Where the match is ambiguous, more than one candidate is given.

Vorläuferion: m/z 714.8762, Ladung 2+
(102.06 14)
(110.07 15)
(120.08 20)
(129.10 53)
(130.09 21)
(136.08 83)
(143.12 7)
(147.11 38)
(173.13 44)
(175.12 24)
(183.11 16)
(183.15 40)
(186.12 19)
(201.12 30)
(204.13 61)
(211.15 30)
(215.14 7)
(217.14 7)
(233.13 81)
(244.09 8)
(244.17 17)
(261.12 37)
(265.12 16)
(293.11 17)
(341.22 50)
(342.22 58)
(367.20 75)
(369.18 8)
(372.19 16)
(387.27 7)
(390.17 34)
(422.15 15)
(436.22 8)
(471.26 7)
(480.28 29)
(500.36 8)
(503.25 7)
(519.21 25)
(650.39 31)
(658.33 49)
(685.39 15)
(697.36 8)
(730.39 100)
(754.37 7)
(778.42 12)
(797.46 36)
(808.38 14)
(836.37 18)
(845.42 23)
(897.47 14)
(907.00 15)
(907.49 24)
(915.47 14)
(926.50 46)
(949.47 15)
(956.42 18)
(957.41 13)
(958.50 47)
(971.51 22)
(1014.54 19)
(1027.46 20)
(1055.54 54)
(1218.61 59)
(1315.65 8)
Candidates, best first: {"LPYEEFGLLYGK": "99%"}
PTMs: none
Theoretical neutral mass: 1427.7337 Da
Bonds covered: 10 of 11
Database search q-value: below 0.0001
Taxon: Drosophila melanogaster
Fragment annotation:
(102.06 14) immonium E
(110.07 15) unassigned
(120.08 20) immonium F
(129.10 53) y_1-H2O
(130.09 21) y_1-NH3
(136.08 83) immonium Y
(143.12 7) unassigned
(147.11 38) y_1
(173.13 44) unassigned
(175.12 24) unassigned
(183.11 16) unassigned
(183.15 40) a_2
(186.12 19) y_2-H2O
(201.12 30) unassigned
(204.13 61) y_2
(211.15 30) b_2
(215.14 7) unassigned
(217.14 7) unassigned
(233.13 81) internal-PY-CO
(244.09 8) unassigned
(244.17 17) unassigned
(261.12 37) internal-PY
(265.12 16) internal-YE-CO
(293.11 17) internal-YE
(341.22 50) unassigned
(342.22 58) unassigned
(367.20 75) y_3
(369.18 8) unassigned
(372.19 16) unassigned
(387.27 7) unassigned
(390.17 34) internal-PYE
(422.15 15) internal-YEE
(436.22 8) unassigned
(471.26 7) unassigned
(480.28 29) y_4
(500.36 8) unassigned
(503.25 7) b_4
(519.21 25) internal-PYEE
(650.39 31) y_6
(658.33 49) y_11 2+
(685.39 15) unassigned
(697.36 8) unassigned
(730.39 100) unassigned
(754.37 7) unassigned
(778.42 12) unassigned
(797.46 36) y_7
(808.38 14) unassigned
(836.37 18) unassigned
(845.42 23) unassigned
(897.47 14) unassigned
(907.00 15) unassigned
(907.49 24) unassigned
(915.47 14) unassigned
(926.50 46) y_8
(949.47 15) b_8
(956.42 18) unassigned
(957.41 13) unassigned
(958.50 47) unassigned
(971.51 22) unassigned
(1014.54 19) unassigned
(1027.46 20) unassigned
(1055.54 54) y_9
(1218.61 59) y_10
(1315.65 8) y_11

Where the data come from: Sample species: Drosophila melanogaster. Sample details: material: flight muscle. The peptides result from digestion with trypsin. Fragmentation by HCD; spectra measured on Q Exactive HF.